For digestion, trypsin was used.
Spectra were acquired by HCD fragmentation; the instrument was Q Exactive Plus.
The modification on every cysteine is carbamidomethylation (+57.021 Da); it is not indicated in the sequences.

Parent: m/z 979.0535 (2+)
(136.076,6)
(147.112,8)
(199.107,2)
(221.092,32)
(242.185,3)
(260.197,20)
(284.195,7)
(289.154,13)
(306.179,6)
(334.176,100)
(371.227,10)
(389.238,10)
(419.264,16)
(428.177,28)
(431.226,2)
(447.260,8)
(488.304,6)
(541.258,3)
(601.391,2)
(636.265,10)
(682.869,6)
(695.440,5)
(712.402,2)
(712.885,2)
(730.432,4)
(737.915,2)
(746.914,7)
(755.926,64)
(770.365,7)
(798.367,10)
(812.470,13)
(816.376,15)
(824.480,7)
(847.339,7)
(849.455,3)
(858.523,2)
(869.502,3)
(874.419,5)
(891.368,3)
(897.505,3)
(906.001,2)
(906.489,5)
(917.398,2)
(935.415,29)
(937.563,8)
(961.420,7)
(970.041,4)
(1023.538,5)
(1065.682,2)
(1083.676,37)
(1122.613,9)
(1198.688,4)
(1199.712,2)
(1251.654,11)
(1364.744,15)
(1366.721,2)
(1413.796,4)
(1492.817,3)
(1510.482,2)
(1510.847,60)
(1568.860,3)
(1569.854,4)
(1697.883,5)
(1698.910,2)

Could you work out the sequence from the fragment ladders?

Since the precursor at m/z 979.0535 has charge 2+, its neutral mass is 1956.092 Da.

y series from the C-terminal end, starting value H2O + H+ (19.018):
y1 147.112: +128.094 = K
y2 260.197: +113.085 = L/I
y3 389.238: +129.041 = E
y4 488.304: +99.066 = V
y5 601.391: +113.087 = L/I
y6 730.432: +129.041 = E
y7 858.523: +128.091 = K
y9 1083.676: +225.153 = a gap (could be K + P, in either order)
y10 1198.688: +115.012 = D
y12 1413.796: +215.108 = a gap (could be K + S, or N + T, or Q + S, in either order)
y13 1510.847: +97.051 = P
From the end of the y ladder to the whole peptide (MH+): 446.25 = residues not identified by this step

The b ladder begins at 1.007 (a proton) and is read from the N-terminus:
b2 221.092: +220.085 = a gap (could be G + Y, in either order)
b3 334.176: +113.084 = L/I
b4 447.260: +113.084 = L/I
b? 874.419: +427.159 = residues not identified by this step
b? 1568.860: +694.441 = residues not identified by this step
b? 1697.883: +129.023 = E
Gap between the last b ion and the whole peptide (MH+, less water): 241.21 = residues not identified by this step

Combined: [gap 220.085]LLP[gap 215.108]D[gap 225.153]KELVELK. These steps give only the mass of each gap. Leu and Ile weigh the same, so both are written L.

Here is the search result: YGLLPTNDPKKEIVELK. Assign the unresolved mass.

220.085 Da is YG, whose residues add up to 220.085.
215.108 Da is TN, whose residues add up to 215.091.
225.153 Da is PK, whose residues add up to 225.148.
Peptide mass: 1956.093 Da (calculated).

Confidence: 0.99
Assignments: 334.176 b3; 755.926 y13++; 1510.847 y13; 1083.676 y9; 221.092 b2; 428.177 internal PTND; 260.197 y2; 419.264 a4; 812.470 y14++; 371.227 y3-H2O; 389.238 y3; 447.260 b4; 147.112 y1; 746.914 y13-H2O++; 284.195 internal GLL; 136.076 imm Y; 306.179 a3; 488.304 y4; 874.419 b8; 695.440 internal PKKEIV; 1697.883 b15; 970.041 prec-H2O++; 1198.688 y10; 1569.854 b14 13C; 1413.796 y12; 730.432 y6; 1492.817 y13-H2O; 1568.860 b14; 897.505 y16++; 849.455 b15++; 242.185 y2-H2O; 601.391 y5; 199.107 internal PT; 906.001 b16++; 858.523 y7